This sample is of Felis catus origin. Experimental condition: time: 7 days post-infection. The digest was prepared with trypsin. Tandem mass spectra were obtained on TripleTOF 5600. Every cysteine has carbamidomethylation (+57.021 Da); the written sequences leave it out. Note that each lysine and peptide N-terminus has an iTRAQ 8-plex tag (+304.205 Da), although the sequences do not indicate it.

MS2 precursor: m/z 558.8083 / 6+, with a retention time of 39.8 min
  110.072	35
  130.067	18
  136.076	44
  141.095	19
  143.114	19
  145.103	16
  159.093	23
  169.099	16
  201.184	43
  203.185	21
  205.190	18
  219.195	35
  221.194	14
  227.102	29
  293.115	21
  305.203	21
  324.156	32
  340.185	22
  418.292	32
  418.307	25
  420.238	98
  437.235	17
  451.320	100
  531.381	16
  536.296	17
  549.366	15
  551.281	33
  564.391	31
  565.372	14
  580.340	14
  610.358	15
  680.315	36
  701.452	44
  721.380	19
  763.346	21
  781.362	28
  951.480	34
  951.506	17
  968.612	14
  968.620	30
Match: DMETIGFAVYEVPPELVGQPAVHLK
Estimated confidence: 0.90
Mods: only the fixed ones; Chemical formula: C140[13C]14H243N35[15N]2O43S; Monoisotopic mass: 3346.8097 Da; Explained intensity: 57%; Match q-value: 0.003; Species: Felis catus
Marked peaks: {"y1": 451.320, "b1": 420.238, "imm(Y)": 136.076, "y3": 701.452, "b3": 680.315, "imm(H)": 110.072, "b6": 951.480, "b2": 551.281, "int(PPE)": 324.156, "y2": 564.391, "y6": 968.620, "int(PE)": 227.102, "b4": 781.362, "int(PEL)": 340.185, "b4-H2O": 763.346, "int(PPEL)": 437.235}